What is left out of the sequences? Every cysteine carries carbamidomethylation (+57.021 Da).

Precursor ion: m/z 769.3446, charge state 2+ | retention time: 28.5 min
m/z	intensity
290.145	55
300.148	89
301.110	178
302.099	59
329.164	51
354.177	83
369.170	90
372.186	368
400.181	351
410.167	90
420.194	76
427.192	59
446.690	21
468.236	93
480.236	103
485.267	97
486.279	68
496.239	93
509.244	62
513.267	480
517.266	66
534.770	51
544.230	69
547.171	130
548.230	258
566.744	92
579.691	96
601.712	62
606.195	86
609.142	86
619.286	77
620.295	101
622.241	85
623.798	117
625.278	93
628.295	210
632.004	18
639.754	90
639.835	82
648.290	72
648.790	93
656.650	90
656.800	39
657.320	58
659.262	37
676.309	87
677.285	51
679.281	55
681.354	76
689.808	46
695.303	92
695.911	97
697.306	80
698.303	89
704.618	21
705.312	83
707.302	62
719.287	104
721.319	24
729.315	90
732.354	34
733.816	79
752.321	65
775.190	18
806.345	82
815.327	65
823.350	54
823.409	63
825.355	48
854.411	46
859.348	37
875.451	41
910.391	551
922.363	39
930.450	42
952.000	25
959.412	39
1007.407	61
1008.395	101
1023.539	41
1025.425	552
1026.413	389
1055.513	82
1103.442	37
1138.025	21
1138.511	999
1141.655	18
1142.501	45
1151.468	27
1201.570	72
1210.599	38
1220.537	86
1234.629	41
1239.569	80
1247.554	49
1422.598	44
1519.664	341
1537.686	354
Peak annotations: 290.15 [y_2], 548.23 [y_4], 695.30 [y_5], 823.35 [y_6], 910.39 [y_7], 1025.43 [y_8], 1138.51 [y_9], 619.29 [y_10^2], 676.31 [y_11^2], 301.11 [b_3], 400.18 [b_4], 513.27 [b_5], 628.30 [b_6], 677.29 [y_5-18], 806.35 [y_6-17], 446.69 [y_7-18^2], 1007.41 [y_8-18], 1008.40 [y_8-17], 1220.54 [y_10-17], 496.24 [b_5-17], 697.31 [b_7-18], 698.30 [b_7-17], 372.19 [a_4]
Match: GENVIN[Deamidated]SQFEEDR (secure)
PTMs: deamidation on N6 | Elemental formula: C63H96N18O27 | Monoisotopic mass: 1536.6692 Da | Bond coverage: 9 of 12 | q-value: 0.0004 | Taxon: Caulobacter vibrioides | Observed mass: 1536.675 Da

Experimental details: Sample source (organism): Caulobacter vibrioides NA1000. Experimental condition: strain: NA1000; medium: PYE. The enzyme used for digestion was trypsin. Source instrument: timsTOF Pro.